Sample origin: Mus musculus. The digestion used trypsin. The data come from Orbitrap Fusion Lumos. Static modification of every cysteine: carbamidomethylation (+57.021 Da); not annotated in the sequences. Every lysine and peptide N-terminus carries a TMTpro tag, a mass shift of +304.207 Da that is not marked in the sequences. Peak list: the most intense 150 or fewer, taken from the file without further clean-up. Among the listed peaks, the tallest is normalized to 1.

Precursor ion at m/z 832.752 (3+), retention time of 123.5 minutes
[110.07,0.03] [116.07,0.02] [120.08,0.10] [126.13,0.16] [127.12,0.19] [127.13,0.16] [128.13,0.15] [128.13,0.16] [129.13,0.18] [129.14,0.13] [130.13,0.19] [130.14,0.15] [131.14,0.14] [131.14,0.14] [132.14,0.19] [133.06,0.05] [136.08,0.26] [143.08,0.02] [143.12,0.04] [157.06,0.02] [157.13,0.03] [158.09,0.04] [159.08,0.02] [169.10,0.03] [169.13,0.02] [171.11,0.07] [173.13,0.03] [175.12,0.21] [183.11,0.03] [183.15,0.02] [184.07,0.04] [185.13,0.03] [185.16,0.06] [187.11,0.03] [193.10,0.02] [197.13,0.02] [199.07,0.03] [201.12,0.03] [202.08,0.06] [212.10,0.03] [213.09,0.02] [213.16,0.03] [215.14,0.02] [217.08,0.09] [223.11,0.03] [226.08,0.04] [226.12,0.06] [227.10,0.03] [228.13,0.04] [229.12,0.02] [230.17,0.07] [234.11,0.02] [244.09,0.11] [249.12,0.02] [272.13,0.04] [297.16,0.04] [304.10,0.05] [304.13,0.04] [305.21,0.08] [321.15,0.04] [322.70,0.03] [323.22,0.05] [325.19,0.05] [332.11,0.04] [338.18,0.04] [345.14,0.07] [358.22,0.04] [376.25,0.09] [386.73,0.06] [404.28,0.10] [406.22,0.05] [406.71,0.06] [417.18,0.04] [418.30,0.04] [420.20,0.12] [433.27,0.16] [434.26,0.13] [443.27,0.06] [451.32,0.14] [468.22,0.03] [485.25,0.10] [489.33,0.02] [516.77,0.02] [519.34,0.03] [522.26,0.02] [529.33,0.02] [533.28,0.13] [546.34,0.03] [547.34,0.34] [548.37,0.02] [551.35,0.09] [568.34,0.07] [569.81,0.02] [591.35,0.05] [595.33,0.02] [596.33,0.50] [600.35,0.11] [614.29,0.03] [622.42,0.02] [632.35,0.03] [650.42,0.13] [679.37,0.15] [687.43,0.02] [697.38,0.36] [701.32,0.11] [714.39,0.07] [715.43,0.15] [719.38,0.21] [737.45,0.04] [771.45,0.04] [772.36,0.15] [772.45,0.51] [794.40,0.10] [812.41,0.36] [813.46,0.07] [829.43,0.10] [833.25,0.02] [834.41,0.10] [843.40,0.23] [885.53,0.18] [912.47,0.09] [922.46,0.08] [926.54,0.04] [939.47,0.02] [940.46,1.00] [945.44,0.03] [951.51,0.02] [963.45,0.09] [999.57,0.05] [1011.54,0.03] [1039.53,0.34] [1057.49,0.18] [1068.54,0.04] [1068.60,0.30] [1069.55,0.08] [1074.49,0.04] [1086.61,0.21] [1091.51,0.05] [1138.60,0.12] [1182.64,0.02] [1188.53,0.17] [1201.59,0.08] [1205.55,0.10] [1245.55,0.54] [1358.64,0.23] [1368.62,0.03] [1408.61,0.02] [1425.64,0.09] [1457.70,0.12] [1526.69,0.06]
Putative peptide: AGYTDQVVIGMDVAASEFYR (0.99)
Order not fixed by the main ion series: D12-V13
Ions assigned: 175.12 = y(1), 338.18 = y(2), 485.25 = y(3), 614.29 = y(4), 701.32 = y(5), 772.36 = y(6), 843.40 = y(7), 1057.49 = y(9), 1188.53 = y(10), 1245.55 = y(11), 1358.64 = y(12), 1457.70 = y(13), 376.25 = b(1), 433.27 = b(2), 596.33 = b(3), 697.38 = b(4), 812.41 = b(5), 940.46 = b(6), 1039.53 = b(7), 1138.60 = b(8), 158.09 = y(1)-NH3, 321.15 = y(2)-NH3, 468.22 = y(3)-NH3, 834.41 = y(15)-NH3^2, 679.37 = b(4)-H2O, 794.40 = b(5)-H2O, 922.46 = b(6)-H2O, 568.34 = a(3), 912.47 = a(6), 1011.54 = a(7), 143.08 = internal-AA, 143.12 = internal-IG-CO, 159.08 = internal-AS, 171.11 = internal-IG, 185.16 = internal-VI-CO, 199.07 = internal-TD-H2O, 213.16 = internal-VI, 217.08 = internal-TD, 228.13 = internal-QV, 244.09 = internal-DQ, 304.10 = internal-GMD, 345.14 = internal-TDQ, 417.18 = internal-IGMD, 120.08 = imm(F), 136.08 = imm(Y), 305.21 = cleaved tag, 126.13 = tag reporter, 127.12 = tag reporter, 127.13 = tag reporter, 128.13 = tag reporter, 128.13 = tag reporter, 129.13 = tag reporter, 129.14 = tag reporter, 130.13 = tag reporter, 130.14 = tag reporter, 131.14 = tag reporter, 131.14 = tag reporter, 132.14 = tag reporter
Likely interfering peptide: VFVSTDDLLDCLVNPQVTR, charge 3, m/z 832.44; its peaks: 551.35 = b(2), 600.35 = y(5), 650.42 = b(3), 714.39 = y(6), 737.45 = b(4), 813.46 = y(7), 926.54 = y(8), 1201.59 = y(10)